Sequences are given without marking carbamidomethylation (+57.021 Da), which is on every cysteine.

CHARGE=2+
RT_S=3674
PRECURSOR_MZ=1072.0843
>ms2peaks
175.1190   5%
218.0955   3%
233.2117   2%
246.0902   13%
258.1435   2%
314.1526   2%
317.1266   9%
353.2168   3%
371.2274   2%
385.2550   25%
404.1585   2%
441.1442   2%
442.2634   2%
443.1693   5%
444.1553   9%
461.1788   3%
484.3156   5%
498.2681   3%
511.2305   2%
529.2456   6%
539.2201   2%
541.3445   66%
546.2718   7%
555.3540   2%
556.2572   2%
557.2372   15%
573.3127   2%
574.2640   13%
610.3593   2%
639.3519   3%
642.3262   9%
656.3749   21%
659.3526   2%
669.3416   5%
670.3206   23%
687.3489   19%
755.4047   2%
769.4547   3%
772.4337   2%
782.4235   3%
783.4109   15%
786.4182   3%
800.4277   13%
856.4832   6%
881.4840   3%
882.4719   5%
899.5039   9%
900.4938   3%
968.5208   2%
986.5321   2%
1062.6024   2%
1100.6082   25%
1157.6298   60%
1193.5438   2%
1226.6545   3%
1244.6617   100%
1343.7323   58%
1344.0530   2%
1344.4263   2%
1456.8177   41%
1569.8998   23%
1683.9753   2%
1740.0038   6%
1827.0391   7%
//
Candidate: NMASGLLLVSGPFSLN[Deamidated]GVPLR (prob. 99%)
Formula: C96H159N25O28S
Monoisotopic mass: 2142.1507 Da
Mass error: +1.6 ppm
Intensity explained: 91%
Bonds covered: 16 of 20
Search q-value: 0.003
Protein match: Large ribosomal subunit protein eL6 (NEZAVI_LOCUS12975, A0A9P0HM39)
Location: 143-163
Species: Nezara viridula
Measured neutral mass: 2142.154 Da
Order not shown by the fragments: N1-M2, P12-F13, G17-V18, P19-L20
Interpreted peaks: [(175.1190, "y1"), (385.2550, "y3"), (541.3445, "y5"), (656.3749, "y6"), (769.4547, "y7"), (856.4832, "y8"), (1100.6082, "y10"), (1157.6298, "y11"), (1244.6617, "y12"), (1343.7323, "y13"), (1456.8177, "y14"), (1569.8998, "y15"), (1740.0038, "y17"), (1827.0391, "y18"), (246.0902, "b2"), (317.1266, "b3"), (404.1585, "b4"), (461.1788, "b5"), (574.2640, "b6"), (687.3489, "b7"), (800.4277, "b8"), (899.5039, "b9"), (986.5321, "b10"), (639.3519, "y6-17"), (1226.6545, "y12-18"), (443.1693, "b5-18"), (444.1553, "b5-17"), (556.2572, "b6-18"), (557.2372, "b6-17"), (669.3416, "b7-18"), (670.3206, "b7-17"), (782.4235, "b8-18"), (783.4109, "b8-17"), (881.4840, "b9-18"), (882.4719, "b9-17"), (968.5208, "b10-18"), (218.0955, "a2"), (546.2718, "a6"), (659.3526, "a7"), (772.4337, "a8"), (258.1435, "internal SGL"), (371.2274, "internal SGLL")]

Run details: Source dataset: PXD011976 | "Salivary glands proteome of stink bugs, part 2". Organism of origin: Nezara viridula. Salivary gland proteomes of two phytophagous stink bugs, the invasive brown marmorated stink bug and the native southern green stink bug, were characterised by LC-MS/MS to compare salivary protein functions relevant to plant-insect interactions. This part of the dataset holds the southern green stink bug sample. The digestion used trypsin. Recorded on Q Exactive Plus.